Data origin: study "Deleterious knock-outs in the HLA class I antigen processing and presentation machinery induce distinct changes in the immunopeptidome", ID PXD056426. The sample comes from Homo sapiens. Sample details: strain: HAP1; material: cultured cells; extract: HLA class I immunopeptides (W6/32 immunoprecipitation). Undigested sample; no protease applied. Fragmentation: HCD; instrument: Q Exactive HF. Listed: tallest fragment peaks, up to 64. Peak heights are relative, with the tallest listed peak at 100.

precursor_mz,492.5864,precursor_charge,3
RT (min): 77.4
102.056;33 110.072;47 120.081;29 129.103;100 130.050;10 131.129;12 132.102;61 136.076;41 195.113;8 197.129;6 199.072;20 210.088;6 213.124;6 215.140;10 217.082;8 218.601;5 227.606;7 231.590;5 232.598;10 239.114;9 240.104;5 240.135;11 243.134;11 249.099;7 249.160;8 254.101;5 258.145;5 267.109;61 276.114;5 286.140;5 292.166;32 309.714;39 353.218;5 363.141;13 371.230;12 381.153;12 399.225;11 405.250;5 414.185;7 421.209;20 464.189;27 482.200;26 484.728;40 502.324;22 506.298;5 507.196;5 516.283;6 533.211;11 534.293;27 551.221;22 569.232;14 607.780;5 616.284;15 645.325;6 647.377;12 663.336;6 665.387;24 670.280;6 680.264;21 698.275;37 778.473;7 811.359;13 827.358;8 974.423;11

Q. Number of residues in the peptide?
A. 12 residues long.

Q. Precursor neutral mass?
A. M = (m/z − 1.00728) × 3 = 1474.737 Da.

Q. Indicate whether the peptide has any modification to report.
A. Negative.

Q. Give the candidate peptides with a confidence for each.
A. HENTSELYKELL [very high]

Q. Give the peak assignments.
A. 102.056 is imm E, 110.072 is imm H, 132.102 is y1, 136.076 is imm Y, 199.072 is SE-H2O internal, 215.140 is EL-CO internal, 217.082 is SE internal, 232.598 is b4-H2O++, 239.114 is a2, 240.135 is KE-H2O internal, 243.134 is EL internal, 249.099 is b2-H2O, 258.145 is KE internal, 267.109 is b2, 276.114 is b5-H2O++, 292.166 is YK internal, 353.218 is KEL-H2O internal, 363.141 is b3-H2O, 371.230 is KEL internal, 381.153 is b3, 405.250 is LYK internal, 421.209 is YKE internal, 464.189 is b4-H2O, 482.200 is b4, 502.324 is y4, 534.293 is ELYK internal, 551.221 is b5-H2O, 569.232 is b5, 616.284 is b10++, 647.377 is y5-H2O, 665.387 is y5, 670.280 is a6, 680.264 is b6-H2O, 698.275 is b6, 778.473 is y6, 811.359 is b7, 974.423 is b8